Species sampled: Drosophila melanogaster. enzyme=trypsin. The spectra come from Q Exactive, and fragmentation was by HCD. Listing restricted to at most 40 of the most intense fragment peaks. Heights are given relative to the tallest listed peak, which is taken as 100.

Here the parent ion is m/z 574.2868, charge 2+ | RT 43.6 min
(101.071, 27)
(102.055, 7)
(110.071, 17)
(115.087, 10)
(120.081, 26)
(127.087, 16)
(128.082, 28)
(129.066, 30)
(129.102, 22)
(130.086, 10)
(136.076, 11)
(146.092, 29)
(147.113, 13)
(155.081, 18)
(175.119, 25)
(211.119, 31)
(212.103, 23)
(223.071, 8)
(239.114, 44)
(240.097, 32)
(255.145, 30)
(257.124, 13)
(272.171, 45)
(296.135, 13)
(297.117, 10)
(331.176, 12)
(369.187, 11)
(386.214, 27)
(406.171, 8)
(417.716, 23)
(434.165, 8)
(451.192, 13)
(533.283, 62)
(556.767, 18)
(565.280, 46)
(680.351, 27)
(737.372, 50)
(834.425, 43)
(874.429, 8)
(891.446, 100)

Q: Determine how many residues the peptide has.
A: 10 amino acid residues.

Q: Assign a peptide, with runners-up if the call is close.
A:
#1 QQGPGFFNPR (confidence 0.99)

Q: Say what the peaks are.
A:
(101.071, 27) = a1
(102.055, 7) = unassigned
(110.071, 17) = unassigned
(115.087, 10) = unassigned
(120.081, 26) = imm. F
(127.087, 16) = internal GP-28
(128.082, 28) = unassigned
(129.066, 30) = unassigned
(129.102, 22) = unassigned
(130.086, 10) = unassigned
(136.076, 11) = unassigned
(146.092, 29) = unassigned
(147.113, 13) = unassigned
(155.081, 18) = internal GP
(175.119, 25) = y1
(211.119, 31) = unassigned
(212.103, 23) = internal NP
(223.071, 8) = unassigned
(239.114, 44) = b2-18
(240.097, 32) = b2-17
(255.145, 30) = y2-17
(257.124, 13) = b2
(272.171, 45) = y2
(296.135, 13) = b3-18
(297.117, 10) = b3-17
(331.176, 12) = unassigned
(369.187, 11) = y6(2+)
(386.214, 27) = y3
(406.171, 8) = unassigned
(417.716, 23) = y7(2+)
(434.165, 8) = unassigned
(451.192, 13) = b5-17
(533.283, 62) = y4
(556.767, 18) = unassigned
(565.280, 46) = precursor-18(2+)
(680.351, 27) = y5
(737.372, 50) = y6
(834.425, 43) = y7
(874.429, 8) = unassigned
(891.446, 100) = y8